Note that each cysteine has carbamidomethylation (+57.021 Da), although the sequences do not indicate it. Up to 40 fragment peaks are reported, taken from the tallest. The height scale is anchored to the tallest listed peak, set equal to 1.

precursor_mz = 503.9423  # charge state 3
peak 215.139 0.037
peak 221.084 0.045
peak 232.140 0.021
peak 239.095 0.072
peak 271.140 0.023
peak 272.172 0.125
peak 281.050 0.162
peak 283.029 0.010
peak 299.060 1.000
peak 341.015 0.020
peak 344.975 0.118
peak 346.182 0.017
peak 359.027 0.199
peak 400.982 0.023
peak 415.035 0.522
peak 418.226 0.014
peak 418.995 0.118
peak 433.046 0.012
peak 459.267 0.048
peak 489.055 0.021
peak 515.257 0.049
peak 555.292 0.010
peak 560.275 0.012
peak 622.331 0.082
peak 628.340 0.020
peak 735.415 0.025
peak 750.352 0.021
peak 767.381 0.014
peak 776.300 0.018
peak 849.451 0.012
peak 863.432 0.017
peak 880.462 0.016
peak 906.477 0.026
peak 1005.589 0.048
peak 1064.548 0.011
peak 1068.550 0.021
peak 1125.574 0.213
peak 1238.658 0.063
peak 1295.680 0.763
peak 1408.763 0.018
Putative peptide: TLGLGSAAQRPPEGR (0.99)
Modifications: none; Molecular formula: C63H108N22O21; Theoretical neutral mass: 1508.8059 Da; Precursor mass error: -0.6 ppm; Intensity explained: 29%; Bonds covered: 7 of 14; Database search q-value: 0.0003; Source protein: Xylulose kinase (xylB, A0A643IZY3); Species: Pseudomonas aeruginosa
Annotated peaks:
215.139 → b2
232.140 → y2
271.140 → internal AAQ
555.292 → y5
1068.550 → y10
1125.574 → y11
1238.658 → y12
1295.680 → y13
1408.763 → y14

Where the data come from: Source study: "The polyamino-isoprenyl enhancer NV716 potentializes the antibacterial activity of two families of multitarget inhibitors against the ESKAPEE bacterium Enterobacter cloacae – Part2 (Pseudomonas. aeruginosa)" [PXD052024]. This sample is of Pseudomonas aeruginosa BWHPSA046 origin. The sample: strain: PAO1; material: total cell lysate; extract: streptavidin enrichment of desthiobiotin-clicked proteins. Cleaved with trypsin. These spectra were measured on Q Exactive Plus. These are deconvoluted peaks, so an ion of higher charge, the precursor included, can appear at its 1+ m/z.